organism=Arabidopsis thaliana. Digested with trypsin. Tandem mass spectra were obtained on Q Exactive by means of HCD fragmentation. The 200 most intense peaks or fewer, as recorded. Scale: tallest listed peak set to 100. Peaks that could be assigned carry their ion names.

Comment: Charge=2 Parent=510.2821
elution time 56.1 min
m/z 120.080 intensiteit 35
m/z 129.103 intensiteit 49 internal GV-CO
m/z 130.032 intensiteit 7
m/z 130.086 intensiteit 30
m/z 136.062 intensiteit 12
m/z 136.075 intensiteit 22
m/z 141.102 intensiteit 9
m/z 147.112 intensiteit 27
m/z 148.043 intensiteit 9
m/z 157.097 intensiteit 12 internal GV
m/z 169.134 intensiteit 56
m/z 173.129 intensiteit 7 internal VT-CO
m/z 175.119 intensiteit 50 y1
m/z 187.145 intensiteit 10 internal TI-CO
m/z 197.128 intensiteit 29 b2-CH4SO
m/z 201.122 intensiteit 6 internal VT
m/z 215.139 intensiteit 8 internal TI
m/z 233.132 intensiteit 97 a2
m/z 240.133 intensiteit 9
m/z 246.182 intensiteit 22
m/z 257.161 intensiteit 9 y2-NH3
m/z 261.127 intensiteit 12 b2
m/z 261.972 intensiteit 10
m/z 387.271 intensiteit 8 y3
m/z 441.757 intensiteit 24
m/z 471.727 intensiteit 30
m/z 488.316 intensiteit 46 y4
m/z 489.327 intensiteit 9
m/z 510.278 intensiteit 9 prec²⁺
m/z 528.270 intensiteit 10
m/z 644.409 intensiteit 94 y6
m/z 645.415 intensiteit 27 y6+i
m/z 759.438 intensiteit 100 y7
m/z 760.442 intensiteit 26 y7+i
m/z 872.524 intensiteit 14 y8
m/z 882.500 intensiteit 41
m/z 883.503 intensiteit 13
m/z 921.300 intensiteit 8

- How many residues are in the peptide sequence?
  It has 9 residues.

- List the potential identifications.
  1. M(+15.99)LDGVTIVR (high, 99%)

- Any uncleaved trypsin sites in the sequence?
  Zero.

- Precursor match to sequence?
  The error is +1.5 ppm relative to the theoretical m/z of 510.2813.

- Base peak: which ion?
  The peak at m/z 759.438 is the ion y7, which here means the last 7 residues (DGVTIVR), charge 1+.

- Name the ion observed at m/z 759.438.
  m/z 759.438 corresponds to y7, i.e. the last 7 residues (DGVTIVR), charge 1+.